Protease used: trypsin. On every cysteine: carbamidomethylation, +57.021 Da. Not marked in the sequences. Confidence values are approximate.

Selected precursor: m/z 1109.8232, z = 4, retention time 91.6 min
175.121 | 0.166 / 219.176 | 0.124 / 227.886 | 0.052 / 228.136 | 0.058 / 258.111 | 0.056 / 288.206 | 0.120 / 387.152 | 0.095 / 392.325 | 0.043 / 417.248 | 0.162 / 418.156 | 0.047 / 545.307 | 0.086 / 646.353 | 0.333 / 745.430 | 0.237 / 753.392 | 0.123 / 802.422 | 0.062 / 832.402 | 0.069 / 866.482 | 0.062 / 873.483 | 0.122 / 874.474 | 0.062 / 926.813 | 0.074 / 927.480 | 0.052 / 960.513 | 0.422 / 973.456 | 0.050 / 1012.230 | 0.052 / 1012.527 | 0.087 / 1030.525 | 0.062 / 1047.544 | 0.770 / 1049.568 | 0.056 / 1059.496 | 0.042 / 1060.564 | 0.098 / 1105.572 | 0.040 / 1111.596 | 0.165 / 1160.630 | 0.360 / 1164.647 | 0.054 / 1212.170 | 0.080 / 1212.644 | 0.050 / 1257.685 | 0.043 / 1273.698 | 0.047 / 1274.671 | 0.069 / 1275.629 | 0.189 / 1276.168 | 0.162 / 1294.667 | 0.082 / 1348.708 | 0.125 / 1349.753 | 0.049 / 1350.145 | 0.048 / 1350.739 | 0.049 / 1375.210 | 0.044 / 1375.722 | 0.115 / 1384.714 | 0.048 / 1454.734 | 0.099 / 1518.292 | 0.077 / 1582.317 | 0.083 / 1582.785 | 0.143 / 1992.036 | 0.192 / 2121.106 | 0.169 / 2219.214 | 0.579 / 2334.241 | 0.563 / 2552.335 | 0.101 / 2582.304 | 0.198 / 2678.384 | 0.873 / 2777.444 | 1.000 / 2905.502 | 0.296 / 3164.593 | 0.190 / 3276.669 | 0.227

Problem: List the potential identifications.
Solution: WELALGRFWDYLRWVQTLSEQVQEELLSSQVTQELR, high

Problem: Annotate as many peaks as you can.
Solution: [(2777.444, "b22"), (2678.384, "b21"), (1047.544, "y9"), (2334.241, "b18"), (960.513, "y8"), (1160.630, "y10"), (646.353, "y5"), (2905.502, "b23"), (745.430, "y6"), (3276.669, "b26"), (1992.036, "b15"), (1275.629, "b20^2"), (175.121, "y1"), (417.248, "y3"), (873.483, "y7"), (288.206, "y2"), (1060.564, "b16^2"), (387.152, "int QEE"), (545.307, "y4"), (1582.317, "b25^2"), (1030.525, "y9-NH3"), (228.136, "int VQ"), (258.111, "int EQ"), (1273.698, "y11"), (1105.572, "parent-NH3^4")]

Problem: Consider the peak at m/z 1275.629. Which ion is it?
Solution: m/z 1275.629: b20^2, the first 20 residues (WELALGRFWDYLRWVQTLSE), charge 2+.

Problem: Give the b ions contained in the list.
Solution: b15, b16, b18, b20, b21, b22, b23, b25 and b26.